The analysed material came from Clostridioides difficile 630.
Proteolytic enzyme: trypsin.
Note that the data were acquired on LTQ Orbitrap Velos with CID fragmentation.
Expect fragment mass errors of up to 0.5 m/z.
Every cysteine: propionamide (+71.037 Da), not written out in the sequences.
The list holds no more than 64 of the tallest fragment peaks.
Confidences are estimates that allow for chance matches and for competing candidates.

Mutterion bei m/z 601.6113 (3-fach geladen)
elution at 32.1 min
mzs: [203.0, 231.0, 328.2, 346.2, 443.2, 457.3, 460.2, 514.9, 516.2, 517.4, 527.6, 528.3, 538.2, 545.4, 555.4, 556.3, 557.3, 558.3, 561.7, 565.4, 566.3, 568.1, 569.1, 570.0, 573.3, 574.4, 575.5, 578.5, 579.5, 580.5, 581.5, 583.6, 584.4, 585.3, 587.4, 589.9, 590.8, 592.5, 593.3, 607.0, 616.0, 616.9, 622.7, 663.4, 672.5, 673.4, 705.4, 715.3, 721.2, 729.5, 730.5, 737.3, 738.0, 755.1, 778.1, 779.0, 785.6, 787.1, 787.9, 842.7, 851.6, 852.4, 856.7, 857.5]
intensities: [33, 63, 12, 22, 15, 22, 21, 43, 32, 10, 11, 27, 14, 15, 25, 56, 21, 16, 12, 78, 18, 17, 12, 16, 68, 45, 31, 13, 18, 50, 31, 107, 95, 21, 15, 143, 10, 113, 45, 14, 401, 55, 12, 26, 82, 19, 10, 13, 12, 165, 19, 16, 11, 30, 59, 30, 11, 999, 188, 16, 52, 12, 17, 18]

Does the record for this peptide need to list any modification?
Yes, it is modified: oxidation on M11.

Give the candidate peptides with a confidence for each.
#1 TEDNITTDHIM[+15.9949]PSNAK, probability 99%

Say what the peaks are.
516.2 [y5], 457.3 [y8^2], 514.9 [y9^2], 565.4 [y10^2], 616.0 [y11^2], 672.5 [y12^2], 729.5 [y13^2], 787.1 [y14^2], 851.6 [y15^2], 231.0 [b2], 346.2 [b3], 460.2 [b4], 573.3 [b5], 203.0 [a2], 517.4 [y5 iso1]

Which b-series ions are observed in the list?
b2, b3, b4 and b5.

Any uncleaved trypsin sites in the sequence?
Missed cleavages: none.

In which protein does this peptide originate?
Aconitate hydratase (Citrate hydro-lyase) (acnB, Q18A28), residues 473 to 488.